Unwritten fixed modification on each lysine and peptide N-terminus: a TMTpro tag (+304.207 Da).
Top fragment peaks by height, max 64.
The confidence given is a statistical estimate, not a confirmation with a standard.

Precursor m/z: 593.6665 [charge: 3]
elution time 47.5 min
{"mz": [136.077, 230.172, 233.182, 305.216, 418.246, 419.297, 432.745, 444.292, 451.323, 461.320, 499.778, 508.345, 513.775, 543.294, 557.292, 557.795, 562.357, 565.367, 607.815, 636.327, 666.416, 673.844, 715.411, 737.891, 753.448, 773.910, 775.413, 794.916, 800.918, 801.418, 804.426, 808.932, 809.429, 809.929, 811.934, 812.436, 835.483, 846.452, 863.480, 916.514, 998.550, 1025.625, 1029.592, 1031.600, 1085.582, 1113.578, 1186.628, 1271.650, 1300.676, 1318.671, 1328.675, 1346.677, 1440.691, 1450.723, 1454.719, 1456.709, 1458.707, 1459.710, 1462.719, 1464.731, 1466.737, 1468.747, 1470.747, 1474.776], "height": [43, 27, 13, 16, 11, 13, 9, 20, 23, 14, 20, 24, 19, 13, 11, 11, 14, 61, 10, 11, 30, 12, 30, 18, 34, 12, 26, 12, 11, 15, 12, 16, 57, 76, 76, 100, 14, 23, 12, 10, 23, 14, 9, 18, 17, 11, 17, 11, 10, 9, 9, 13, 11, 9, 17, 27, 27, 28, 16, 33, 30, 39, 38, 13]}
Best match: RPSSMYSTGGK [very high]
Chemical formula: C64[13C]14H129N17[15N]4O23S
Theoretical neutral mass: 1777.9642 Da
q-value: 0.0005
From protein: Tripartite motif-containing protein 3 (Trim3, Q9R1R2)
Neutral mass: 1777.978 Da
Order taken from the database: P2-M5
Identified fragments: {"imm(Y)": 136.077, "cleaved tag": 305.216, "y1": 451.323, "b1": 461.320, "y2": 508.345, "b6++": 513.775, "b7++": 557.292, "b7++ isotope": 557.795, "y3": 565.367, "b8++": 607.815, "b9++": 636.327, "y4": 666.416, "b4-NH3": 715.411, "y5": 753.448, "a5": 835.483, "b5-NH3": 846.452, "b5": 863.480, "y6": 916.514, "a7": 1085.582, "b7": 1113.578, "b9": 1271.650, "a10": 1300.676, "y10": 1318.671, "b10": 1328.675}

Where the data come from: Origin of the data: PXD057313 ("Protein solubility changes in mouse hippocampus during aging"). The sample under study is from Mus musculus. Recorded for this sample: run type: fraction series; material: hippocampus; fraction: 6. Proteolysis was carried out with trypsin. Instrument = Orbitrap Exploris 480; fragmentation = HCD.